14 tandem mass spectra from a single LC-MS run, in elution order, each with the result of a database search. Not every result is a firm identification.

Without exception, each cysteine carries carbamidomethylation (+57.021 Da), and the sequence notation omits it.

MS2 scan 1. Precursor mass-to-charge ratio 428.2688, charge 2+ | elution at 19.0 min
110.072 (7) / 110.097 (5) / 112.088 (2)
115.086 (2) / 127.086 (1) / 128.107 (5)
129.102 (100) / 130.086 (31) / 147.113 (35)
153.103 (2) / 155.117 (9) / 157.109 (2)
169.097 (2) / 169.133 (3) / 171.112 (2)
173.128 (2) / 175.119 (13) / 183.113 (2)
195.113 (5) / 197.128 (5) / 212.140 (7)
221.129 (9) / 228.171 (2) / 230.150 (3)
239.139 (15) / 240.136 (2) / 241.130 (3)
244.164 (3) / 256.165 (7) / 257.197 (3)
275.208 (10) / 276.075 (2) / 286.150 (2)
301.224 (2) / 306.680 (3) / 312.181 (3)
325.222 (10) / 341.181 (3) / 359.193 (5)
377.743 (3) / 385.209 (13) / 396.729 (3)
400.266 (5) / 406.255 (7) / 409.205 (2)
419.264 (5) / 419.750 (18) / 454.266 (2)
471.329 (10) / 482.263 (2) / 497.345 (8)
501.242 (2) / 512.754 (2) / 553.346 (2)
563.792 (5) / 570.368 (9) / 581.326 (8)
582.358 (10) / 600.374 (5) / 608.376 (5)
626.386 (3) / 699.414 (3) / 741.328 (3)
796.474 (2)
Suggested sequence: (+26.02)-TKEPVKK
Estimated confidence: low
Precursor neutral mass: 854.523 Da
What each peak is: 129.10 [y1-H2O] | 130.09 [y1-NH3] | 147.11 [y1] | 228.17 [a2] | 239.14 [b2-NH3] | 256.17 [b2] | 257.20 [y2-H2O] | 275.21 [y2] | 325.22 [internal PVK] | 385.21 [b3] | 419.26 [parent-H2O^2] | 419.75 [parent-NH3^2] | 454.27 [a4] | 471.33 [y4] | 482.26 [b4] | 581.33 [b5] | 582.36 [y5-H2O] | 600.37 [y5]

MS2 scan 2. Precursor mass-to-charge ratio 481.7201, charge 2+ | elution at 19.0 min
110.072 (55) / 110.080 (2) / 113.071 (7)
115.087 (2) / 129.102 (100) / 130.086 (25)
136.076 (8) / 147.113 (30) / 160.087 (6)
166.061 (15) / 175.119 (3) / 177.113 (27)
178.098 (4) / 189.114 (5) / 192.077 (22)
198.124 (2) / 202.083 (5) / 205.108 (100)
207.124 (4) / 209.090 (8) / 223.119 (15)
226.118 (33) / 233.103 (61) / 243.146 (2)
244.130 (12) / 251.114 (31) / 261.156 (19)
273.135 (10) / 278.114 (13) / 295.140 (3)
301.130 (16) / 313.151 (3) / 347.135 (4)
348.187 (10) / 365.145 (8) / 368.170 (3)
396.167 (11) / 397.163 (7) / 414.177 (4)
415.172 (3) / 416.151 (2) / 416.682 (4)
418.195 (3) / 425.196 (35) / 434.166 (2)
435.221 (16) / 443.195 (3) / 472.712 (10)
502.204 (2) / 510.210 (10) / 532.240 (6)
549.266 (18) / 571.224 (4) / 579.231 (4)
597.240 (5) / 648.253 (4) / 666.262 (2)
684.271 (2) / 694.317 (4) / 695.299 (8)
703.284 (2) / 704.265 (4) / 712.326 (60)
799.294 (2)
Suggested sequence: (+42.01)-AHYNSSNK
Estimated confidence: fairly high
Modified residues: acetylation on the N-terminus
Elemental formula: C40H59N13O15
Share of listed intensity explained: 69%
Precursor neutral mass: 961.426 Da
Order not shown by the fragments: none
What each peak is: 110.07 [immonium H] | 129.10 [y1-H2O] | 130.09 [y1-NH3] | 136.08 [immonium Y] | 147.11 [y1] | 202.08 [internal NS] | 223.12 [a2] | 233.10 [b2-H2O] | 243.15 [y2-H2O] | 244.13 [y2-NH3] | 251.11 [b2] | 261.16 [y2] | 273.14 [internal HY-CO] | 278.11 [internal YN] | 301.13 [internal HY] | 347.14 [internal YNS-H2O] | 348.19 [y3] | 365.15 [internal YNS] | 396.17 [b3-H2O] | 414.18 [b3] | 415.17 [internal HYN] | 416.68 [y7-NH3^2] | 418.20 [y4-NH3] | 425.20 [y7^2] | 435.22 [y4] | 472.71 [parent-H2O^2] | 502.20 [internal HYNS] | 510.21 [b4-H2O] | 532.24 [y5-NH3] | 549.27 [y5] | 597.24 [b5-H2O] | 684.27 [b6-H2O] | 694.32 [y6-H2O] | 695.30 [y6-NH3] | 712.33 [y6] | 799.29 [b7-NH3]

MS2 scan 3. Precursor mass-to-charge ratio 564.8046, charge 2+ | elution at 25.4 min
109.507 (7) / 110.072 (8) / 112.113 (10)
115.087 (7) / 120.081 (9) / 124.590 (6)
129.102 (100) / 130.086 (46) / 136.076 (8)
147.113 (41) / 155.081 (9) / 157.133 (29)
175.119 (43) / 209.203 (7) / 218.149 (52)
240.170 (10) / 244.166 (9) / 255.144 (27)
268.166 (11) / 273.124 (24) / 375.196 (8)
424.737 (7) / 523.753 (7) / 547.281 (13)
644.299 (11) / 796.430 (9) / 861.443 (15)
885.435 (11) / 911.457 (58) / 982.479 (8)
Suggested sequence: (+26.02)-LQGTRVDDAK
Estimated confidence: fairly high
Modified residues: an acetaldehyde adduct on the N-terminus
Share of listed intensity explained: 58%
Precursor neutral mass: 1127.595 Da
Order not shown by the fragments: L1-Q2, G3-D7
What each peak is: 112.11 [a1] | 129.10 [y1-H2O] | 130.09 [y1-NH3] | 147.11 [y1] | 218.15 [y2] | 240.17 [a2] | 268.17 [b2] | 796.43 [b7] | 861.44 [y8] | 911.46 [b8]

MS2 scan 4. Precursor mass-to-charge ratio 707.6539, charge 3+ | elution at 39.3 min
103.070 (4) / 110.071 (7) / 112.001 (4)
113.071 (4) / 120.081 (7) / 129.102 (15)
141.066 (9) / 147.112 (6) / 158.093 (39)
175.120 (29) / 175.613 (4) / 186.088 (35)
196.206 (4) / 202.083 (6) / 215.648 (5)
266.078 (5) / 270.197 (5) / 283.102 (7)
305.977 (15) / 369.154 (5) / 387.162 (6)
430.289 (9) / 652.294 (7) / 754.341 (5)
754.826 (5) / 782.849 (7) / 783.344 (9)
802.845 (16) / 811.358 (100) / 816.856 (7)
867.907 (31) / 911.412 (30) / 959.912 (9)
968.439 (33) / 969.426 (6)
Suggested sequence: no reliable match
Precursor neutral mass: 2119.940 Da

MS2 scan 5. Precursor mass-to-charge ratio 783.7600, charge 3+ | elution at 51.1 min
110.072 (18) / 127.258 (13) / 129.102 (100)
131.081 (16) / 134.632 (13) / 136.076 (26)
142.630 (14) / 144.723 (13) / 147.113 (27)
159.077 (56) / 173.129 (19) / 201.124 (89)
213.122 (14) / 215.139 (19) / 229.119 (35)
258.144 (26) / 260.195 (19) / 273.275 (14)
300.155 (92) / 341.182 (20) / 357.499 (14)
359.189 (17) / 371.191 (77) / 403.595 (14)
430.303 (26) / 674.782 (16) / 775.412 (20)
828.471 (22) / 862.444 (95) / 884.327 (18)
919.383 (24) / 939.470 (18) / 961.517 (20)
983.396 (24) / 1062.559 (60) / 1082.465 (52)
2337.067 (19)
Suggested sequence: SAVTIDKLQGSSVTVSTEDGLLK via the M+1 peak
Estimated confidence: fairly high
Modified residues: none
Elemental formula: C100H174N26O38
Share of listed intensity explained: 44%
Precursor neutral mass: 2348.258 Da (M+1 peak)
Order not shown by the fragments: S1-A2, I5-L8, Q9-V13, T17-D19, G20-L21
What each peak is: 129.10 [y1-H2O] | 131.08 [a2] | 147.11 [y1] | 159.08 [b2] | 258.14 [b3] | 260.20 [y2] | 341.18 [b4-H2O] | 359.19 [b4] | 430.30 [y4] | 775.41 [y7] | 828.47 [b8] | 862.44 [y8] | 961.52 [y9] | 1062.56 [y10]

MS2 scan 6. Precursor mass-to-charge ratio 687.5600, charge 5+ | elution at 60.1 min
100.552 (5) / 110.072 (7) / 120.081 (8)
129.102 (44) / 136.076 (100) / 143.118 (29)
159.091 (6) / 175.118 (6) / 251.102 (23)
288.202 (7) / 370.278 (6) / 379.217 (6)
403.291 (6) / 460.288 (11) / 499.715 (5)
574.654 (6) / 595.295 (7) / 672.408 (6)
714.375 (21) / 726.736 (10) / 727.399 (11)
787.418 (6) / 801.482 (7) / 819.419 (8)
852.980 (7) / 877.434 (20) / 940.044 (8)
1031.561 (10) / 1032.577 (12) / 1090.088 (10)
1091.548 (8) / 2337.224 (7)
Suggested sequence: KSQIQEYVDYNGGAGVQ(+0.98)HIALKTEDIITAIR via the M+2 peak
Estimated confidence: medium
Other possibilities: KSQIQEYVDYN(+0.98)GGAGVQHIALKTEDIITAIR via the M+2 peak [very low]
Precursor neutral mass: 3432.764 Da (M+2 peak)
What each peak is (first sequence): 110.07 [immonium H] | 136.08 [immonium Y] | 175.12 [y1] | 288.20 [y2] | 460.29 [y4] | 672.41 [y12^2] | 714.38 [b6] | 726.74 [y21^3] | 801.48 [y7] | 819.42 [y23^3] | 852.98 [y15-H2O^2] | 877.43 [b7] | 940.04 [y17^2] | 1031.56 [y9] | 1032.58 [y20^2] | 1091.55 [b9]

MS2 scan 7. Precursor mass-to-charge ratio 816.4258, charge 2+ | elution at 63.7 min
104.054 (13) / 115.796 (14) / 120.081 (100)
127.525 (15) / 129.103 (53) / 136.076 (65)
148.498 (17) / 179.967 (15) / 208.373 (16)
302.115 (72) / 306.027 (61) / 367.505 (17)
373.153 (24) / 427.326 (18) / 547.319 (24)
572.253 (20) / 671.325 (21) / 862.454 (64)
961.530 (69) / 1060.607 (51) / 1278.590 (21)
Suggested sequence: (+26.02)-AM(+15.99)GAAQVVVTDLSATR
Estimated confidence: low
Precursor neutral mass: 1630.837 Da
What each peak is: 104.05 [immonium M] | 302.12 [b3] | 373.15 [b4] | 547.32 [y5] | 572.25 [b6] | 671.33 [b7] | 862.45 [y8] | 961.53 [y9] | 1060.61 [y10]

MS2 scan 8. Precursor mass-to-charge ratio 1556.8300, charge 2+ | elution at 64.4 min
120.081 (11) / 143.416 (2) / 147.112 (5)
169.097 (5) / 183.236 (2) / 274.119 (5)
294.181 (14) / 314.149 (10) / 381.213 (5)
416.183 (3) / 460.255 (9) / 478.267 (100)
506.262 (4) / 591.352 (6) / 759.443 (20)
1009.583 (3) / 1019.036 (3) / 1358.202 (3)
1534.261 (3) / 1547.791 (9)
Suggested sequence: GSFITSEEQDVSPRPAPLLLNTPAIPSFK via the M+1 peak
Estimated confidence: fairly high
Modified residues: none
Elemental formula: C141H223N35O44
Share of listed intensity explained: 89%
Precursor neutral mass: 3111.645 Da (M+1 peak)
Order not shown by the fragments: G1-T5, S6-D10, V11-T22, P23-A24
What each peak is: 120.08 [immonium F] | 147.11 [y1] | 169.10 [internal PA] | 274.12 [b3-H2O] | 294.18 [y2] | 381.21 [y3] | 460.26 [y4-H2O] | 478.27 [y4] | 506.26 [b5] | 591.35 [y5] | 759.44 [y7] | 1009.58 [y19^2] | 1547.79 [parent-NH3^2]

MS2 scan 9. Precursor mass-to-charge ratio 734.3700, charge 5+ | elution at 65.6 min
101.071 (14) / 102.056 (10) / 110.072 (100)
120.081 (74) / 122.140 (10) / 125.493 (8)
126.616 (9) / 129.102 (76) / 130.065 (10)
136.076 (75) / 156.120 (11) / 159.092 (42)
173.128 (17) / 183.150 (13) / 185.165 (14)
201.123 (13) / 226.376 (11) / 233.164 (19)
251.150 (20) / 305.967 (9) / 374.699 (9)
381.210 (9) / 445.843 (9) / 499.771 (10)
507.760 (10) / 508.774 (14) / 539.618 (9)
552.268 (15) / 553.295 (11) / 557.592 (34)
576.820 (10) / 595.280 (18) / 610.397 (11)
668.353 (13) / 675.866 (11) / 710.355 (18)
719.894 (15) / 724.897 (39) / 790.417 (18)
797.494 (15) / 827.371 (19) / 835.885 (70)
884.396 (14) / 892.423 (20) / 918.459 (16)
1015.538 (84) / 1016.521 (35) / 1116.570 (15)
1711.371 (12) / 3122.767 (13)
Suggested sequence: HLDLKEDYNQWNNLIEGIGPSLTPGAPHHLSSL via the M+2 peak
Estimated confidence: low
Precursor neutral mass: 3666.814 Da (M+2 peak)
What each peak is: 101.07 [immonium Q] | 102.06 [immonium E] | 110.07 [immonium H] | 136.08 [immonium Y] | 159.09 [immonium W] | 201.12 [y2-H2O] | 251.15 [b2] | 553.30 [internal PSLTPG] | 557.59 [b13^3] | 595.28 [b14^3] | 790.42 [y7] | 827.37 [b13-NH3^2] | 835.89 [b13^2] | 892.42 [b14^2] | 1015.54 [y10] | 1116.57 [y11]

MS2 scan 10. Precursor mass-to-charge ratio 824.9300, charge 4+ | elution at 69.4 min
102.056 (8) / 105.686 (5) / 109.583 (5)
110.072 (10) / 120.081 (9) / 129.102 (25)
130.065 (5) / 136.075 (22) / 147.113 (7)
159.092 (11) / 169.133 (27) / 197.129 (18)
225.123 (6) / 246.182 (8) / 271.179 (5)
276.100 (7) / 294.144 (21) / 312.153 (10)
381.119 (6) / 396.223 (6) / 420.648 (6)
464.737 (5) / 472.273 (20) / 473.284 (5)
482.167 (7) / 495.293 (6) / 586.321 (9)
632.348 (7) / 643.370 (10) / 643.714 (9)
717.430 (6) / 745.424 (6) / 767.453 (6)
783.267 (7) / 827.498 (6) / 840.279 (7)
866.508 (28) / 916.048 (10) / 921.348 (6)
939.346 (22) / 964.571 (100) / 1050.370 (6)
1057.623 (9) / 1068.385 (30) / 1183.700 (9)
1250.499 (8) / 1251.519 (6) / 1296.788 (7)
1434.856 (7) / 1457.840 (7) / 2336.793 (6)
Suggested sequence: CGYTGEDGVEISVPVAGAVHLATAILKNPEVK via the M+2 peak
Estimated confidence: high
Modified residues: only the fixed ones
Elemental formula: C145H236N38O47S
Share of listed intensity explained: 73%
Precursor neutral mass: 3295.691 Da (M+2 peak)
Order not shown by the fragments: C1-Y3, G5-D7, S12-V13, A16-V19, A22-I25, L26-K27, P29-E30
What each peak is: 102.06 [immonium E] | 110.07 [immonium H] | 129.10 [y1-H2O] | 136.08 [immonium Y] | 147.11 [y1] | 169.13 [internal VP-CO] | 197.13 [internal VP] | 246.18 [y2] | 381.12 [b3] | 396.22 [internal PVAGA] | 472.27 [y4] | 482.17 [b4] | 495.29 [internal PVAGAV] | 586.32 [y5] | 717.43 [y13^2] | 783.27 [b7] | 827.50 [y7] | 840.28 [b8] | 866.51 [y17^2] | 916.05 [y18^2] | 921.35 [b9-H2O] | 939.35 [b9] | 964.57 [y19^2] | 1050.37 [b10-H2O] | 1057.62 [y21^2] | 1068.39 [b10] | 1183.70 [y11] | 1250.50 [b12-H2O] | 1296.79 [y12]

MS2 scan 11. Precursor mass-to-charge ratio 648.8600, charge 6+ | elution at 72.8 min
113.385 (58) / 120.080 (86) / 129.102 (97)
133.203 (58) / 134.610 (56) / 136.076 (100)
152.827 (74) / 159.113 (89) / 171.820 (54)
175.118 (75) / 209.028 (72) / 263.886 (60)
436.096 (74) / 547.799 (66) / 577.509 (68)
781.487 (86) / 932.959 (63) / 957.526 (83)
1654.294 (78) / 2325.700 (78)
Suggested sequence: KQLLLANLPQELLQAYGKDYIEHLHGQFLHSLR via the M+2 peak
Estimated confidence: low
Precursor neutral mass: 3887.116 Da (M+2 peak)
What each peak is: 120.08 [b2-H2O^2] | 136.08 [immonium Y] | 175.12 [y1] | 547.80 [y9^2] | 781.49 [b7] | 932.96 [y15^2] | 957.53 [y8]

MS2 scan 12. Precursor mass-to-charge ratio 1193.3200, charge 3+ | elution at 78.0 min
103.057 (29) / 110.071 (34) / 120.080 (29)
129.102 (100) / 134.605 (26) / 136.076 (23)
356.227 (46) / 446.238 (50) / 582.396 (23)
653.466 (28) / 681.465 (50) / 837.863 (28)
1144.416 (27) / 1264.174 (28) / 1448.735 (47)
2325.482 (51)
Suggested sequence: KNILLVPIAFTSDHIETLYELDIEYSQVLAK via the M+2 peak
Estimated confidence: very low
Other possibilities: KNILLVPIAFTSDHIETLYELDIEYSQ(+0.98)VLAK via the M+1 peak [very low]
Either deamidation, or the instrument picked a heavier isotope.
Precursor neutral mass: 3576.938 Da (M+2 peak)
What each peak is (first sequence): 110.07 [immonium H] | 120.08 [immonium F] | 129.10 [y1-H2O] | 136.08 [immonium Y] | 356.23 [b3] | 582.40 [b5] | 681.47 [b6]

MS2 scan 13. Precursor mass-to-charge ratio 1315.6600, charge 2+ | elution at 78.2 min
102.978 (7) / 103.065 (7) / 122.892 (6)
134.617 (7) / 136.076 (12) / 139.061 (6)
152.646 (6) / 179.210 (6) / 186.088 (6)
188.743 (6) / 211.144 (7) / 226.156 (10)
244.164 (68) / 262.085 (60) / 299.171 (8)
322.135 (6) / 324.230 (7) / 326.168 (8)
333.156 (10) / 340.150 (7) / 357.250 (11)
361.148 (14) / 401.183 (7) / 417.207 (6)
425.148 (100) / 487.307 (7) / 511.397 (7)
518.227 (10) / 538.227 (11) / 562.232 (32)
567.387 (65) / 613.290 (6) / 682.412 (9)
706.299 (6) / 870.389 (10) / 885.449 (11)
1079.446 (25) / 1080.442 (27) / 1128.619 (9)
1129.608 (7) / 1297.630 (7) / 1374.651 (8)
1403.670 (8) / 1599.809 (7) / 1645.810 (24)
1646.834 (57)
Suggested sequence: M(+15.99)NYIGQFLPGYEAPAFMDPLLPK via the M+2 peak
Estimated confidence: fairly high
Modified residues: oxidation on M1
Elemental formula: C124H182N26O33S2
Share of listed intensity explained: 66%
Precursor neutral mass: 2629.305 Da (M+2 peak)
Order not shown by the fragments: M1-N2, G5-F7, P9-A13, P14-M17, P19-L20, P22-K23
What each peak is: 136.08 [immonium Y] | 186.09 [internal GQ] | 211.14 [internal LP] | 226.16 [y2-H2O] | 244.16 [y2] | 262.09 [b2] | 299.17 [internal IGQ] | 324.23 [internal PLL] | 326.17 [internal DPL] | 333.16 [internal GQF] | 357.25 [y3] | 361.15 [b3-CH4SO] | 425.15 [b3] | 518.23 [internal PGYEA] | 538.23 [b4] | 562.23 [internal PAFMD] | 567.39 [y5] | 682.41 [y6] | 706.30 [b6-NH3] | 870.39 [b7] | 1128.62 [y10] | 1645.81 [y15]

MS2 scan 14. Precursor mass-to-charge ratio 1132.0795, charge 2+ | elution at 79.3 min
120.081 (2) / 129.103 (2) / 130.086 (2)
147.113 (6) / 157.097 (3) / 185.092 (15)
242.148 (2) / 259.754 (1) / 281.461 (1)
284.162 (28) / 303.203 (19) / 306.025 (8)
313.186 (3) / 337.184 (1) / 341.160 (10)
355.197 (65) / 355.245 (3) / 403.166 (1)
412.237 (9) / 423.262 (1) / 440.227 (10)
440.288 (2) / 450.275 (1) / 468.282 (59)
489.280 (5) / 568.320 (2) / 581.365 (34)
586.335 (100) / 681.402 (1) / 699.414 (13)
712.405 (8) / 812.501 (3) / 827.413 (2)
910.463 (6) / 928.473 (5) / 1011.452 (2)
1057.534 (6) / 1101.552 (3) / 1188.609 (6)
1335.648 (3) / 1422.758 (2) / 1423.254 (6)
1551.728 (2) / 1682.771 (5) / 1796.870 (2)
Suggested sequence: (+42.01)-AAVALLMDTFSCELLPWGVK
Estimated confidence: fairly high
Modified residues: acetylation on the N-terminus
Elemental formula: C104H163N23O29S2
Share of listed intensity explained: 88%
Precursor neutral mass: 2262.144 Da
Order not shown by the fragments: A1-A2, D8-T9, S11-E13, G18-V19
What each peak is: 120.08 [immonium F] | 129.10 [y1-H2O] | 130.09 [y1-NH3] | 147.11 [y1] | 157.10 [a2] | 185.09 [b2] | 242.15 [internal AVA] | 284.16 [b3] | 303.20 [y3] | 337.18 [b4-H2O] | 341.16 [internal PWG] | 355.20 [b4] | 403.17 [internal CEL] | 440.23 [internal PWGV] | 440.29 [a5] | 450.28 [b5-H2O] | 468.28 [b5] | 489.28 [y4] | 581.37 [b6] | 586.34 [y5] | 699.41 [y6] | 712.41 [b7] | 812.50 [y7] | 910.46 [b9-H2O] | 928.47 [b9] | 1057.53 [b10-H2O] | 1188.61 [y10]

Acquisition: The sample originates from Homo sapiens. Experimental condition: run type: fraction series; material: kidney cortex biopsy, pooled; fraction: gel slice 15. Enzyme: trypsin. The mass spectrometer was Q Exactive HF.